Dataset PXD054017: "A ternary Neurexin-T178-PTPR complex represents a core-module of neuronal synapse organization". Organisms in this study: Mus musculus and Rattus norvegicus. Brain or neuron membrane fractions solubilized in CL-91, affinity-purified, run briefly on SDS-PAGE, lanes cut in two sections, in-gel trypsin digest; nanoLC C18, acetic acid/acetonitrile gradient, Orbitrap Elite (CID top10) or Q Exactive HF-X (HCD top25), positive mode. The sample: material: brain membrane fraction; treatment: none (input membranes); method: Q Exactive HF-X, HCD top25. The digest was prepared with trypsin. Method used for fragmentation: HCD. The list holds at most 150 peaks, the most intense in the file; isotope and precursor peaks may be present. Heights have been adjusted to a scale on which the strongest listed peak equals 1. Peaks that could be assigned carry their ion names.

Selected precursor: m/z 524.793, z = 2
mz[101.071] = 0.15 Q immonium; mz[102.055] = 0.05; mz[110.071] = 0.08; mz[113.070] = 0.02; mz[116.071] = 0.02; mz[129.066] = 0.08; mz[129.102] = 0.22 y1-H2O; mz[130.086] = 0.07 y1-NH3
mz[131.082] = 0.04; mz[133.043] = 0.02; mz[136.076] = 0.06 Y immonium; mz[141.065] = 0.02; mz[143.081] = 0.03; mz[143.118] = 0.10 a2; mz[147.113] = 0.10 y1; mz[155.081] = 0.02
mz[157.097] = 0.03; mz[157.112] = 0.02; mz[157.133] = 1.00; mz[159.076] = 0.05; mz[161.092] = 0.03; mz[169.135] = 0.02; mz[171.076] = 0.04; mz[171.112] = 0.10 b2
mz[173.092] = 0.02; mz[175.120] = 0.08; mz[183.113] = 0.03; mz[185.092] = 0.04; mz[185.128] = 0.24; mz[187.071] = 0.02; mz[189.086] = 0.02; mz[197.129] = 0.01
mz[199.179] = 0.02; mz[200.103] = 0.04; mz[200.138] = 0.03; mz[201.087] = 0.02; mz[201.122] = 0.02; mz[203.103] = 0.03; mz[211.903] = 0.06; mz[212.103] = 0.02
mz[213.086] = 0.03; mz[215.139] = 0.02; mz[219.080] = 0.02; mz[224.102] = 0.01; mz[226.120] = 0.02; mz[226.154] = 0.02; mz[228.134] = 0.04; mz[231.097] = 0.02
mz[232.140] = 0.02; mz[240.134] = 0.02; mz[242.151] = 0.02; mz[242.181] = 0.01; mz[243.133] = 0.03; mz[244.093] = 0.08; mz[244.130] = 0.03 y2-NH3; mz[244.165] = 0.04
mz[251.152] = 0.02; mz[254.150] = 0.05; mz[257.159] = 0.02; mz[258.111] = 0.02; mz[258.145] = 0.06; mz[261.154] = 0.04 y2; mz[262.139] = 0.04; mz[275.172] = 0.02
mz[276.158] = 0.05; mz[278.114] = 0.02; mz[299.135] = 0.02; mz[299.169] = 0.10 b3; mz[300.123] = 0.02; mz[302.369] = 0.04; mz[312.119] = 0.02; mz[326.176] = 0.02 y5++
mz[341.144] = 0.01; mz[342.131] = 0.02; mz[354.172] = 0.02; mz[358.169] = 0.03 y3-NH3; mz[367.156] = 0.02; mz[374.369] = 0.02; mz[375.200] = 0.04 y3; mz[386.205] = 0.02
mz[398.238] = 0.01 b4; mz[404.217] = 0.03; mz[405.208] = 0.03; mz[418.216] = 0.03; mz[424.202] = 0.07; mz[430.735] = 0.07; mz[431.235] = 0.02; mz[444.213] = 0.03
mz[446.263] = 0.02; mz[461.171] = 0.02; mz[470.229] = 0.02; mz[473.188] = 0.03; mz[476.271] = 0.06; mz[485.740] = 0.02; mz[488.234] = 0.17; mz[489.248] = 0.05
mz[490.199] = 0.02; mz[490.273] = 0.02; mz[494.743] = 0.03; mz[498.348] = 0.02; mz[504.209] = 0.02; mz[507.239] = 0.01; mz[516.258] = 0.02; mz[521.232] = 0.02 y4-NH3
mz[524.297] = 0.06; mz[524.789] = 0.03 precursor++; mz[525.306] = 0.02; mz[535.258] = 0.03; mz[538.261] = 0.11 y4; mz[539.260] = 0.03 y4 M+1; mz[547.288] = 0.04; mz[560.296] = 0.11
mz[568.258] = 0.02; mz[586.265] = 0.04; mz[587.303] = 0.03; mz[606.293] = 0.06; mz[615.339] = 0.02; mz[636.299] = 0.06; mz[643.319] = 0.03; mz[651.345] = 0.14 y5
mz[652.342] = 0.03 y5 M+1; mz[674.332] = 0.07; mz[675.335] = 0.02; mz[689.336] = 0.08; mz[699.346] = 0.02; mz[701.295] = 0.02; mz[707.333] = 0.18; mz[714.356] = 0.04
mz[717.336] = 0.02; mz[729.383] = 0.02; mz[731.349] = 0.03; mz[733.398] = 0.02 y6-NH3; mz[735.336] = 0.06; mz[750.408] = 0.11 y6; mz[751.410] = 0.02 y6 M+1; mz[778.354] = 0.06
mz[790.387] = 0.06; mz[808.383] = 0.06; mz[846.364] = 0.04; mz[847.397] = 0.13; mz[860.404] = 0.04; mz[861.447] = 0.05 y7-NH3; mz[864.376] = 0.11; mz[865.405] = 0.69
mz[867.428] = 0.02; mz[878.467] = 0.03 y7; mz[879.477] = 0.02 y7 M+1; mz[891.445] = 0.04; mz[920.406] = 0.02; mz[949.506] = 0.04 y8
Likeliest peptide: VAQVLYNNK, secure, 99%
Chemical formula: C47H77N13O14; Calculated mass: 1047.5713 Da; Cleavages seen: 8 of 8; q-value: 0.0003
Likely co-fragmented peptide: AIGTAC(+57.02)TLDK (2+), giving 185.128 is b2, 242.151 is b3, 262.139 is y2, 476.271 is y4, 636.299 is y5, 707.333 is y6, 808.383 is y7, 865.405 is y8